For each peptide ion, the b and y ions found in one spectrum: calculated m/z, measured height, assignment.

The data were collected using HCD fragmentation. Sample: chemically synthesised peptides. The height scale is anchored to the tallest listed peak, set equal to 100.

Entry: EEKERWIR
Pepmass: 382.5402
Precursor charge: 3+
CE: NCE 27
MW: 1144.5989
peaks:
444.264=100 y6(2+)
380.217=86 y5(2+)
315.695=34 y4(2+)
508.785=33 y7(2+)
474.282=18 y3
175.119=17 y1
288.203=10 y2
486.251=4 b7(2+)
//

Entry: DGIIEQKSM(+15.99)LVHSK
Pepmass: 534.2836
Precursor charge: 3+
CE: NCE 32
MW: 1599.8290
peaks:
658.356=100 y11(2+)
601.814=45 y10(2+)
286.140=36 b3
371.204=28 y3
817.424=23 y7
537.292=22 y9(2+)
234.145=21 y2
945.519=14 y8
473.263=11 y8(2+)
173.056=9 b2
147.113=7 y1
470.272=7 y4
583.356=7 y5
730.392=4 y6
1073.577=4 y9
399.224=3 b4
714.898=3 y12(2+)
409.215=1 y7(2+)
684.353=1 b12(2+)
//

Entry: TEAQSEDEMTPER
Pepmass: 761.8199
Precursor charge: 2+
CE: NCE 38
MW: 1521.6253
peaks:
231.098=100 b2
1093.447=90 y9
401.214=64 y3
762.345=53 y6
877.372=42 y7
175.119=33 y1
633.302=33 y5
1292.542=30 y11
1006.415=27 y8
502.262=26 y4
302.135=23 b3
1221.505=11 y10
304.162=3 y2
430.193=3 b4
//

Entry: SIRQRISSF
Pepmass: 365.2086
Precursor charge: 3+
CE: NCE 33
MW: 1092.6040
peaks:
166.086=100 y1
321.196=99 b5(2+)
421.254=51 b7(2+)
464.770=26 b8(2+)
201.123=19 b2
357.224=13 b3
377.738=13 b6(2+)
841.500=10 b7
253.118=9 y2
447.251=9 y7(2+)
485.283=8 b4
641.384=6 b5
//

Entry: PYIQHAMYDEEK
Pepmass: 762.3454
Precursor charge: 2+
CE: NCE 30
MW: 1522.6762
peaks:
261.123=100 b2
1022.425=58 y8
885.366=45 y7
814.329=28 y6
147.113=24 y1
374.207=24 b3
276.155=23 y2
710.362=20 b6
639.325=19 b5
1150.483=19 y9
632.287=18 y10(2+)
1263.567=18 y10
502.266=17 b4
683.288=17 y5
713.819=17 y11(2+)
405.198=15 y3
511.716=14 y8(2+)
1119.493=14 b9
520.225=13 y4
841.403=11 b7
1248.535=10 b10
560.250=8 b9(2+)
1377.578=7 b11
624.771=5 b10(2+)
1426.631=5 y11
355.685=2 b6(2+)
//

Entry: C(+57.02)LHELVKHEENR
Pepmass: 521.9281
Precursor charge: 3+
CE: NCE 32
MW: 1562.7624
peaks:
645.831=100 y10(2+)
342.657=99 y5(2+)
547.247=64 y4
684.306=58 y5
577.302=44 y9(2+)
512.780=29 y8(2+)
175.119=27 y1
653.308=26 b5
752.376=22 b6
812.401=22 y6
411.181=19 b3
418.204=18 y3
540.224=16 b4
274.122=15 b2
406.704=15 y6(2+)
289.162=12 y2
456.238=12 y7(2+)
702.373=11 y11(2+)
911.469=11 y7
1024.553=11 y8
638.311=7 b10(2+)
1153.596=5 y9
509.269=4 b8(2+)
//

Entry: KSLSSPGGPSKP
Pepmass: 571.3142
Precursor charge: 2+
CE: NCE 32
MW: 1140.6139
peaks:
898.463=100 b10
116.071=97 y1
714.378=64 b8
1013.526=52 y11
1026.558=42 b11
216.134=39 b2
513.783=35 b11(2+)
639.346=35 y7
503.282=32 b5
813.410=32 y9
926.494=26 y10
244.166=16 y2
485.272=16 y5
726.378=16 y8
811.431=16 b9
657.357=13 b7
406.219=10 b9(2+)
428.250=10 y4
542.293=10 y6
416.250=6 b4
//

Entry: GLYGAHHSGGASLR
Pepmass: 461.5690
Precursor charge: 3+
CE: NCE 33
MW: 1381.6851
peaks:
606.797=100 y12(2+)
647.347=73 y7
784.406=69 y8
525.265=67 y11(2+)
461.236=39 y9(2+)
560.315=31 y6
392.707=26 y8(2+)
171.113=15 b2
175.119=13 y1
496.755=10 y10(2+)
503.294=7 y5
375.235=4 y3
462.235=4 b5
288.203=2 y2
446.272=2 y4
921.465=2 y9
//

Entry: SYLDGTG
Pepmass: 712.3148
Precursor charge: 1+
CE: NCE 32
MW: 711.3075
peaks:
251.103=100 b2
364.187=13 b3
479.214=9 b4
177.087=8 y2
234.108=8 y3
462.219=6 y5
349.135=4 y4
536.235=3 b5
637.283=1 b6
//

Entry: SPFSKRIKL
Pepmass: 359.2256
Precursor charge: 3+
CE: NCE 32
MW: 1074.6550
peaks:
446.292=100 y7(2+)
744.509=91 y6
891.577=36 y7
372.758=35 y6(2+)
657.477=29 y5
132.102=21 y1
494.819=21 y8(2+)
260.197=16 y2
185.092=13 b2
529.382=12 y4
329.242=6 y5(2+)
332.160=3 b3
472.787=3 b8(2+)
187.144=1 y3(2+)
//

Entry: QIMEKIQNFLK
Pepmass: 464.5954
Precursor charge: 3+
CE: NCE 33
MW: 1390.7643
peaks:
147.113=100 y1
575.818=75 y9(2+)
762.451=74 y6
649.367=70 y5
445.777=64 y7(2+)
521.308=47 y4
260.197=38 y2
510.298=36 y8(2+)
890.546=30 y7
407.265=21 y3
242.150=17 b2
1019.588=15 y8
381.729=6 y6(2+)
630.328=6 b5
261.158=4 y4(2+)
623.337=4 b10(2+)
372.210=2 b6(2+)
1150.629=2 y9
//

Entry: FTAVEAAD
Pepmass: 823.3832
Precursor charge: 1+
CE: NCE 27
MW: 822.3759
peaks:
619.309=100 b6
690.346=82 b7
548.271=52 b5
419.229=39 b4
405.162=29 y4
320.160=22 b3
504.230=17 y5
205.082=8 y2
575.267=6 y6
249.123=4 b2
276.119=4 y3
134.045=2 y1
//

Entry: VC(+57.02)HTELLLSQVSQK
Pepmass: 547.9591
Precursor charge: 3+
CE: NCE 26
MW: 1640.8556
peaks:
676.362=100 y6
853.424=68 b7
740.340=54 b6
789.446=49 y7
461.272=24 y4
362.203=18 y3
589.330=18 y5
427.215=13 b7(2+)
627.255=13 b5
395.227=12 y7(2+)
370.673=11 b6(2+)
338.685=10 y6(2+)
483.758=9 b8(2+)
966.508=9 b8
902.531=6 y8
147.113=5 y1
527.273=5 b9(2+)
591.303=4 b10(2+)
275.171=3 y2
314.131=3 b5(2+)
640.837=3 b11(2+)
748.382=3 b13(2+)
295.169=2 y5(2+)
397.165=2 b3
451.769=2 y8(2+)
691.886=2 y12(2+)
771.901=2 y13(2+)
498.213=1 b4
1053.540=1 b9
//

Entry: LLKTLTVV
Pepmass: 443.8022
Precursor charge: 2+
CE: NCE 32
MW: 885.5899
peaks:
118.086=100 y1
670.450=53 b6
660.429=40 y6
217.155=32 y2
456.318=19 b4
227.175=17 b2
769.518=15 b7
569.402=13 b5
773.513=9 y7
355.270=8 b3
335.729=4 b6(2+)
318.202=3 y3
387.260=1 y7(2+)
//